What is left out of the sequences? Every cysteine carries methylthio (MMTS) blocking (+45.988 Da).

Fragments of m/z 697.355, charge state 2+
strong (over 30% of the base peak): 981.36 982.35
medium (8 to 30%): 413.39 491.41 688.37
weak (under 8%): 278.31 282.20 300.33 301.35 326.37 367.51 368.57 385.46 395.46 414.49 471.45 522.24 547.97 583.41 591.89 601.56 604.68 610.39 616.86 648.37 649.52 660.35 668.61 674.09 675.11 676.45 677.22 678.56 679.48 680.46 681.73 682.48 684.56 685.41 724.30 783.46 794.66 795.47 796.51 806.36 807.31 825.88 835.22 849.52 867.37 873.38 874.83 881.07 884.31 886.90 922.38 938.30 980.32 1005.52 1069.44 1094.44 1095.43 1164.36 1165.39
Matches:
1. EGLIPSNYIEMK [almost certain]
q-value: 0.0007 | Protein match: Protein E(Sev)2B (BEMITA_LOCUS8413, A0A9P0F4Q3) | Species: Bemisia tabaci | Neutral mass: 1392.695 Da | Residues whose order the peaks leave open: E1-L3, P5-K12
Identified fragments: 981.36 = y8; 491.41 = y8^2; 1094.44 = y9; 547.97 = y9^2; 300.33 = b3; 413.39 = b4; 867.37 = y7-NH3; 688.37 = parent-H2O^2; 414.49 = b4 M+1; 982.35 = y8 M+1; 1095.43 = y9 M+1

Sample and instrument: The origin of the sample is Bemisia tabaci. Sample conditions: material: whole adult insects; medium: cotton seedlings. Protease used: trypsin. The peptides were measured on LTQ Orbitrap Velos. Fragments were measured at unit resolution, so match them within 0.5 m/z.